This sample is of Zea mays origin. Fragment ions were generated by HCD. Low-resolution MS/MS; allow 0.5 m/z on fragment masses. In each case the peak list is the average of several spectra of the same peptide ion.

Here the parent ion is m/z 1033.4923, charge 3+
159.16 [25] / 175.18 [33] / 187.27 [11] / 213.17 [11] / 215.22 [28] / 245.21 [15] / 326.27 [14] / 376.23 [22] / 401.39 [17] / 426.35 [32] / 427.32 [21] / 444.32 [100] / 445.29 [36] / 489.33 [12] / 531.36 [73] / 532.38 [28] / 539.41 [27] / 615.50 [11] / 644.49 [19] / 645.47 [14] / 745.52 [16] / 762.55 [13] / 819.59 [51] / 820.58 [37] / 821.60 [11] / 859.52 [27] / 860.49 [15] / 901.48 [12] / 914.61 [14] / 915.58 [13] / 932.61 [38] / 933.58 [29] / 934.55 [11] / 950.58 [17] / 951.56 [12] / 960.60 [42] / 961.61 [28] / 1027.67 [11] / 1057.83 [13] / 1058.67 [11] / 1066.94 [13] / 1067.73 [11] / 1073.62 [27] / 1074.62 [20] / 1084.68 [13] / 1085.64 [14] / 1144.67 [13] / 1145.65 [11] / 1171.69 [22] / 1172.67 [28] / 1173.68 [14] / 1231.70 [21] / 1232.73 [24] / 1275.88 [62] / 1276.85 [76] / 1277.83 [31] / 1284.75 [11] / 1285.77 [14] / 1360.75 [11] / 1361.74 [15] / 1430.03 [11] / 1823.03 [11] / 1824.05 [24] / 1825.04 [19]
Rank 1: TTTGTPFM(+15.99)IPTTGTGAWESALTN(+0.98)TLSPGDR
How sure: tentative
Could also be: TTTGTPFMIPTTGTGAW(+15.99)ESALTN(+0.98)TLSPGDR - speculative
The site of the modification is ambiguous.
Assignments for the leading candidate:
- imm W, 159.16
- y1, 175.18
- y4-H2O, 426.35
- y4, 444.32
- y4 isotope, 445.29
- y5, 531.36
- y5 isotope, 532.38
- y6, 644.49
- y7, 745.52
- prec-H2O+++, 1027.67
- y21++, 1066.94
- y10, 1074.62
- y11, 1145.65
- y12, 1232.73
- b25-H2O++, 1275.88
- b25++, 1284.75
- y26-H2O++, 1360.75
- y13, 1361.74